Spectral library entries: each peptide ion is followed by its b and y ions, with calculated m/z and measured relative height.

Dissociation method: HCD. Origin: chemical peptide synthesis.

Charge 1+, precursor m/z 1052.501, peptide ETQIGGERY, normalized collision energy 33
338.182  66 y2+
359.156  80 b3+
467.225  12 y3+
472.240  18 b4+
524.246  9 y4+
529.262  10 b5+
581.268  26 y5+
694.352  18 y6+
715.326  6 b7+
822.410  10 y7+
871.427  90 b8+
923.458  100 y8+

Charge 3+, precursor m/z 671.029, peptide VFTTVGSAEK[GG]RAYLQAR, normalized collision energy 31
175.119  3 y1+
247.144  20 b2+
348.192  5 b3+
449.239  2 b4+
487.299  1 y4+
560.323  9 y8++
624.844  2 y9++
650.362  1 y5+
660.363  5 y10++
703.879  13 y11++
721.399  1 y6+
732.389  100 y12++
781.924  42 y13++
832.447  44 y14++
882.971  94 y15++
883.465  84 b15++
956.505  12 y16++

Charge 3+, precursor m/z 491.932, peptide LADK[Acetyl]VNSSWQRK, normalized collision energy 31
147.113  7 y1+
185.128  26 b2+
300.155  2 b3+
303.214  7 y2+
309.180  2 y4++
352.696  3 y5++
396.212  5 y6++
431.272  12 y3+
453.233  12 y7++
470.261  6 b4+
502.767  20 y8++
587.820  29 y9++
617.352  19 y4+
645.333  84 y10++
680.852  100 y11++
704.384  17 y5+
791.416  29 y6+
905.459  66 y7+
1004.527  32 y8+

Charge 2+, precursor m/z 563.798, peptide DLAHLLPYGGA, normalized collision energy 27
147.076  46 y2+
204.098  40 y3+
229.118  3 b2+
332.195  2 b6++
367.161  11 y4+
380.721  19 b7++
437.214  13 b4+
462.253  3 b8++
464.214  98 y5+
490.764  21 b9++
519.274  12 b10++
550.298  46 b5+
577.298  3 y6+
663.382  100 b6+
760.435  6 b7+
898.478  2 y9+
923.499  24 b8+
980.520  15 b9+
1037.542  6 b10+

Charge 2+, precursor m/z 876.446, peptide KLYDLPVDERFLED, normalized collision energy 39
134.045  1 y1+
242.186  14 b2+
263.087  2 y2+
376.171  1 y3+
405.250  22 b3+
520.277  14 b4+
523.240  1 y4+
615.330  1 b10++
633.361  7 b5+
679.341  20 y5+
808.384  100 y6+
923.411  9 y7+
1022.479  7 y8+
1119.532  76 y9+
1232.616  33 y10+
1347.643  9 y11+
1510.706  7 y12+
1623.790  1 y13+

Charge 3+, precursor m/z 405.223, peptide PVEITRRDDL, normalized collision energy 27
132.102  12 y1+
197.128  9 b2+
348.706  4 b6++
444.749  8 y7++
509.270  61 y8++
558.804  100 y9++

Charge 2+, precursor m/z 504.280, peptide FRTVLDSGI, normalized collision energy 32
132.102  65 y1+
189.123  53 y2+
276.155  9 y3+
304.177  7 b2+
309.192  1 b5++
366.706  3 b6++
405.224  6 b3+
410.222  2 b7++
504.293  47 b4+
617.377  39 b5+
732.404  100 b6+
819.436  38 b7+
876.457  90 b8+

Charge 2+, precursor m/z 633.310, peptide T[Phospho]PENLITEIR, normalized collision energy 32
175.119  9 y1+
288.203  31 y2+
417.246  3 y3+
518.293  36 y4+
542.803  20 y9++
631.377  43 y5+
744.461  19 y6+
858.504  100 y7+
987.547  23 y8+
1084.600  33 y9+

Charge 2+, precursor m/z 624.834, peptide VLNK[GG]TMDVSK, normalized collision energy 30
147.113  19 y1+
213.160  52 b2+
234.145  52 y2+
327.203  10 b3+
333.213  29 y3+
448.240  21 y4+
461.737  18 y7++
518.758  73 y8++
569.341  12 b4+
575.300  53 y9++
579.281  31 y5+
670.388  5 b5+
680.328  95 y6+
801.429  2 b6+
916.456  9 b7+
922.466  45 y7+
1015.524  5 b8+
1036.509  100 y8+
1102.556  2 b9+
1149.593  11 y9+

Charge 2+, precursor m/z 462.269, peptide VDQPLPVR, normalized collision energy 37
175.119  20 y1+
215.103  11 b2+
274.187  2 y2+
291.192  2 y5++
343.161  2 b3+
355.221  3 y6++
371.240  37 y3+
484.324  12 y4+
581.377  100 y5+
709.436  11 y6+
824.462  11 y7+